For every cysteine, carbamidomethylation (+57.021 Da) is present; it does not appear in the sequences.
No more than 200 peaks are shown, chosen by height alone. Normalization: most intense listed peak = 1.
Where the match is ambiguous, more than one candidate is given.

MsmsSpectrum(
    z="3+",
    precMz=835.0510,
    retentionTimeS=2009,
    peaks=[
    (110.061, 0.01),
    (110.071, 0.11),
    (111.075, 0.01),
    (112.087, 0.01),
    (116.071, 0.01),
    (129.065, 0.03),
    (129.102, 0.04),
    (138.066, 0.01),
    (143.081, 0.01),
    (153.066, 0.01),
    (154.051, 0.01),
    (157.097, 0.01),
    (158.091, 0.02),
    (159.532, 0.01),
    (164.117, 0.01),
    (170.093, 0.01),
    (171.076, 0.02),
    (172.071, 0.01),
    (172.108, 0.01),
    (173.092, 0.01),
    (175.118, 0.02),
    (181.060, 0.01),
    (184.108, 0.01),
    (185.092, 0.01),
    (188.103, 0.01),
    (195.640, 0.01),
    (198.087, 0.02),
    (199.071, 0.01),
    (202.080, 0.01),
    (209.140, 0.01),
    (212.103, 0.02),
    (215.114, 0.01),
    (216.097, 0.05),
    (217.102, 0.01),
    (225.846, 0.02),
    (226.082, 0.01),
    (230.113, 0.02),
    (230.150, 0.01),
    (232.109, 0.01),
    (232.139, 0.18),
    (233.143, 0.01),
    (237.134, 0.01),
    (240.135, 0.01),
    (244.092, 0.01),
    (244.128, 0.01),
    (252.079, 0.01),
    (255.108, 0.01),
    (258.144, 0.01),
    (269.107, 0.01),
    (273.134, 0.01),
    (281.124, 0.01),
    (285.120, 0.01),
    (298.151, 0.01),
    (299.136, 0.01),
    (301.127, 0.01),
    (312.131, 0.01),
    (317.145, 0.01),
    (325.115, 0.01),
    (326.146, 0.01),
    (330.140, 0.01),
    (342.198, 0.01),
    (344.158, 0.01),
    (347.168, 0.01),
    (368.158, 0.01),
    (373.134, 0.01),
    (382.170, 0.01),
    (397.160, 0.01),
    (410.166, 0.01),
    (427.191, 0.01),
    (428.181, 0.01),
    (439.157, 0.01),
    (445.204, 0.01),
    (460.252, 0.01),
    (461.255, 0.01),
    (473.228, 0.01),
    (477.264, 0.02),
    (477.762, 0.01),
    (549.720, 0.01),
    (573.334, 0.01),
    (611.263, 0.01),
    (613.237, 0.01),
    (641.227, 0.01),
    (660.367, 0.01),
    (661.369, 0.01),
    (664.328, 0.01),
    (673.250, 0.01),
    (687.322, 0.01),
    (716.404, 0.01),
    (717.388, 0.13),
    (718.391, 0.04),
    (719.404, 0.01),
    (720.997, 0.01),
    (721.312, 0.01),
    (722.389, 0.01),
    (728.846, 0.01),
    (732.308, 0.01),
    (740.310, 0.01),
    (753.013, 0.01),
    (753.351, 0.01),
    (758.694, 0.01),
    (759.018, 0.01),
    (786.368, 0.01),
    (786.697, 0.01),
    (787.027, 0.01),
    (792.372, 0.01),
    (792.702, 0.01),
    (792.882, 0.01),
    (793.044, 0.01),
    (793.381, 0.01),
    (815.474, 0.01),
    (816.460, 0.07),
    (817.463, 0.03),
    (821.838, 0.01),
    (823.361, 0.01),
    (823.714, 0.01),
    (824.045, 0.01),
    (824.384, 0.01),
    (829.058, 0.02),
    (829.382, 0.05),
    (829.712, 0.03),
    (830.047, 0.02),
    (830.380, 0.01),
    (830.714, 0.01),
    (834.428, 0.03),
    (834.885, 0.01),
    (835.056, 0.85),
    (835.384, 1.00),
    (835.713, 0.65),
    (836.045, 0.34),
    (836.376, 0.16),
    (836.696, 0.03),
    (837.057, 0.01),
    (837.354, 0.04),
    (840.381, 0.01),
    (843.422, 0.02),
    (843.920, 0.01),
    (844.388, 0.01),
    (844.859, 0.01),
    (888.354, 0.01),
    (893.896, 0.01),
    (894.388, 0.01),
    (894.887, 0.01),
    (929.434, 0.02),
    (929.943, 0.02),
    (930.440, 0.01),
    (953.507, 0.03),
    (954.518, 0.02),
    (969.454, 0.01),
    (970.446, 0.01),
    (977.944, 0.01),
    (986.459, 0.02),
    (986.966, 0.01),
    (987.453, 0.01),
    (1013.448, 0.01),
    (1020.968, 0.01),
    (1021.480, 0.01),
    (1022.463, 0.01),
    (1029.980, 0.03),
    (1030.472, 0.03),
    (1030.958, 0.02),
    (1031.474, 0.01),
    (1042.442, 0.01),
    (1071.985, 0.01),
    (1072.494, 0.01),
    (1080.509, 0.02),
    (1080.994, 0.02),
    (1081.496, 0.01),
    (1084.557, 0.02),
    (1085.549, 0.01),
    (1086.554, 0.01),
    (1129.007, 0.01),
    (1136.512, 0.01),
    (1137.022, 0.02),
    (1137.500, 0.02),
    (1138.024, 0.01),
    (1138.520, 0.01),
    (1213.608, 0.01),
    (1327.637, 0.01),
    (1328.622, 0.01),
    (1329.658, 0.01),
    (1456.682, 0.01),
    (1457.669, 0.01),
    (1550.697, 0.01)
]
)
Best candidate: GATNTSNGDTKENEMHVGSLLN[Deamidated]GR
Match confidence: almost certain, 99%
PTMs: deamidation on N22
Calculated mass: 2502.1405 Da
Precursor error: -3.7 ppm
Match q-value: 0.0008
Protein: AT-rich interactive domain-containing protein 2 (ARID2, Q68CP9)
Protein's organism: Homo sapiens
Order taken from the database: G1-A2, G8-D9, T10-K11
Peaks accounted for: 175.12 = y1 | 232.14 = y2 | 347.17 = y3 | 460.25 = y4 | 573.33 = y5 | 660.37 = y6 | 717.39 = y7 | 816.46 = y8 | 953.51 = y9 | 477.26 = y9^2+ | 1084.56 = y10 | 1213.61 = y11 | 1327.64 = y12 | 664.33 = y12^2+ | 1456.68 = y13 | 728.85 = y13^2+ | 843.42 = y15^2+ | 929.43 = y17^2+ | 986.46 = y18^2+ | 1029.98 = y19^2+ | 1080.51 = y20^2+ | 792.37 = y22^3+ | 129.07 = b2 | 230.11 = b3 | 344.16 = b4 | 445.20 = b5 | 893.90 = b17^2+ | 1022.46 = b20^2+ | 1136.51 = b22^2+ | 158.09 = y1-17 | 215.11 = y2-17 | 330.14 = y3-17 | 977.94 = y18-17^2+ | 1020.97 = y19-18^2+ | 1021.48 = y19-17^2+ | 1071.99 = y20-17^2+ | 1129.01 = y21-17^2+ | 212.10 = b3-18 | 326.15 = b4-18 | 427.19 = b5-18 | 428.18 = b5-17 | 1013.45 = b20-18^2+ | 829.06 = p-18^3+ | 829.38 = p-17^3+ | 835.06 = p^3+ | 129.10 = internal VG-28 | 157.10 = internal VG | 172.07 = internal NG | 173.09 = internal AT | 188.10 = internal TN-28 | 198.09 = internal TN-18 | 202.08 = internal SN | 209.14 = internal HV-28 | 216.10 = internal TN | 226.08 = internal EN-18 | 230.15 = internal TK | 237.13 = internal HV | 240.14 = internal KE-18 | 244.09 = internal EN | 244.13 = internal VGS | 258.14 = internal KE | 269.11 = internal MH | 299.14 = internal TNT-18 | 317.15 = internal TNT | 373.13 = internal ENE | 110.07 = imm H | 112.09 = imm R-17 | 111.08 = imm H M+1 | 217.10 = internal TN M+1 | 233.14 = y2 M+1 | 461.26 = y4 M+1 | 477.76 = y9^2+ M+1 | 661.37 = y6 M+1 | 718.39 = y7 M+1 | 792.70 = y22^3+ M+1 | 817.46 = y8 M+1 | 829.71 = p-17^3+ M+1 | 830.05 = p-17^3+ M+2 | 830.38 = p-17^3+ M+3 | 835.38 = p^3+ M+1 | 835.71 = p^3+ M+2 | 836.05 = p^3+ M+3 | 843.92 = y15^2+ M+1 | 929.94 = y17^2+ M+1 | 930.44 = y17^2+ M+2 | 954.52 = y9 M+1 | 986.97 = y18^2+ M+1 | 1072.49 = y20-17^2+ M+1 | 1137.02 = b22^2+ M+1

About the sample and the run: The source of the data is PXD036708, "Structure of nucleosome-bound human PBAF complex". The analysed material came from Homo sapiens. Experimental condition: strain: Expi293F; material: purified recombinant PBAF complex bound to acetylated nucleosome; treatment: DSS cross-linking with ADP-BeF3. The protease used was trypsin. Which instrument and fragmentation? Q Exactive and HCD.